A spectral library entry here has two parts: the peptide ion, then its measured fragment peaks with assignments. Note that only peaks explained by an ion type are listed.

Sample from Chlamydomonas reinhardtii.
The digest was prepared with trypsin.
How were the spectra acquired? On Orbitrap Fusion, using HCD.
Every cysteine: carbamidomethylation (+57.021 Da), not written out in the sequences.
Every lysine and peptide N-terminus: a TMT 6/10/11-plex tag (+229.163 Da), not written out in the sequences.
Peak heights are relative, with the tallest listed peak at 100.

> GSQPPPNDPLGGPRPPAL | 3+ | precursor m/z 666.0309
(230.171,16) "tag ion"
(327.129,4) "internal-PND"
(374.224,8) "b2+"
(397.243,10) "y4+"
(424.185,11) "internal-PPND"
(474.287,14) "a3+"
(487.793,7) "y10++"
(502.283,100) "b3+"
(521.236,22) "internal-PPPND"
(578.342,5) "internal-PLGGPR"
(599.339,6) "b4+"
(650.402,9) "y6+"
(699.384,9) "y14++"
(707.421,14) "y7+"
(764.442,60) "y8+"
(877.529,16) "y9+"
(907.491,7) "b7+"
(957.557,4) "y10-NH3+"
(974.581,55) "y10+"
(1022.512,24) "b8+"
(1089.617,6) "y11+"
(1300.692,10) "y13+"
Confidence: firm

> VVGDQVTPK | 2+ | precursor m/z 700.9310
(230.170,56) "tag ion"
(301.244,24) "a1+"
(329.239,51) "b1+"
(376.277,19) "y1+"
(400.312,5) "a2+"
(428.307,24) "b2+"
(473.329,100) "y2+"
(485.327,7) "b3+"
(556.364,3) "y3-H2O+"
(574.377,36) "y3+"
(600.357,55) "b4+"
(673.447,13) "y4+"
(691.928,12) "prec-H2O++"
(728.414,31) "b5+"
(783.495,5) "y5-H2O+"
(784.476,7) "y5-NH3+"
(799.490,8) "a6+"
(801.504,31) "y5+"
(827.485,34) "b6+"
(900.537,4) "a7+"
(910.517,7) "b7-H2O+"
(916.537,6) "y6+"
(928.531,47) "b7+"
(973.553,31) "y7+"
(1072.622,41) "y8+"
Confidence: firm

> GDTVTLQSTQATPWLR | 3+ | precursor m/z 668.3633
(101.071,15) "Q immonium"
(175.120,14) "y1+"
(230.171,67) "tag ion"
(503.264,26) "b3+"
(571.338,55) "y4+"
(602.336,62) "b4+"
(672.384,31) "y5+"
(685.375,66) "b5-H2O+"
(703.383,100) "b5+"
(743.421,73) "y6+"
(816.464,57) "b6+"
(854.458,16) "y7-NH3+"
(871.483,35) "y7+"
(944.523,27) "b7+"
(972.537,24) "y8+"
(973.541,24) "y8+ isotope"
(1059.564,55) "y9+"
(1187.628,16) "y10+"
Confidence: firm

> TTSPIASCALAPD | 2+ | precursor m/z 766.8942
(133.043,7) "C(cam) immonium"
(230.170,19) "tag ion"
(231.098,100) "y2+"
(302.134,12) "y3+"
(432.266,5) "b2+"
(501.289,5) "b3-H2O+"
(519.298,19) "b3+"
(701.437,7) "a5+"
(729.437,51) "b5+"
(800.474,36) "b6+"
(869.494,10) "b7-H2O+"
(887.509,17) "b7+"
(1047.534,19) "b8+"
(1090.581,9) "a9+"
(1118.576,50) "b9+"
(1231.657,41) "b10+"
(1274.699,4) "a11+"
(1302.693,35) "b11+"
Confidence: firm

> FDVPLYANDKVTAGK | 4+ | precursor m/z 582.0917
(120.081,9) "F immonium"
(136.076,62) "Y immonium"
(230.170,26) "tag ion"
(376.276,30) "y1+"
(433.298,32) "y2+"
(492.266,32) "b2+"
(504.335,31) "y3+"
(531.359,22) "y6++"
(563.339,5) "a3+"
(587.336,10) "internal-NDK"
(588.873,13) "y7++"
(591.335,94) "b3+"
(605.383,41) "y4+"
(637.384,4) "y8-NH3++"
(645.894,47) "y8++"
(658.376,7) "internal-ANDK"
(672.903,7) "y9-NH3++"
(681.413,45) "y9++"
(686.406,5) "internal-NDKV"
(688.389,9) "b4+"
(704.450,9) "y5+"
(754.433,9) "y10-NH3++"
(762.944,42) "y10++"
(773.478,9) "a5+"
(801.473,100) "b5+"
(811.458,11) "b10++"
(819.482,6) "y11++"
(964.536,10) "b6+"
Confidence: firm